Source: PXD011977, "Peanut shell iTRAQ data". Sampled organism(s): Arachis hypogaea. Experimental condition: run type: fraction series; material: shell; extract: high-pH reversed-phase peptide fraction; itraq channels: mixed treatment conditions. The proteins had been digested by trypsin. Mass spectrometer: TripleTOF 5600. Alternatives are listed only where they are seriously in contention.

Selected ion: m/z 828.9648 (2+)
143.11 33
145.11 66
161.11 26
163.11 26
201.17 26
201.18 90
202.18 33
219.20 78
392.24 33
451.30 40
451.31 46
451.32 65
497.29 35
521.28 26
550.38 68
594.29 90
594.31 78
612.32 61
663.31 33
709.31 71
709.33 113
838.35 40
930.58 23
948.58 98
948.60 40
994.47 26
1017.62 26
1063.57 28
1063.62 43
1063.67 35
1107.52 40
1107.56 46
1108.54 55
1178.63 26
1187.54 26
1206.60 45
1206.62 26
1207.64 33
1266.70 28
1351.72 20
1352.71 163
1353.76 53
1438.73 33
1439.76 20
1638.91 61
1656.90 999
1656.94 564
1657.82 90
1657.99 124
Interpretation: [iTRAQ8plex]-SSDN[Deamidated]EGVIVK[iTRAQ8plex]
Conf.: probable
Elemental formula: C57[13C]14H121N17[15N]2O25; Theoretical neutral mass: 1655.9191 Da; Mass error: -2.5 ppm; Bonds covered: 7 of 9; Residues the ladder does not order: E5-V7
Peak annotations:
392.24	b1
451.32	y1
550.38	y2
594.31	b3
709.33	b4
930.58	y6-18
948.60	y6
994.47	b7
1063.62	y7
1107.56	b8
1178.63	y8
1206.62	b9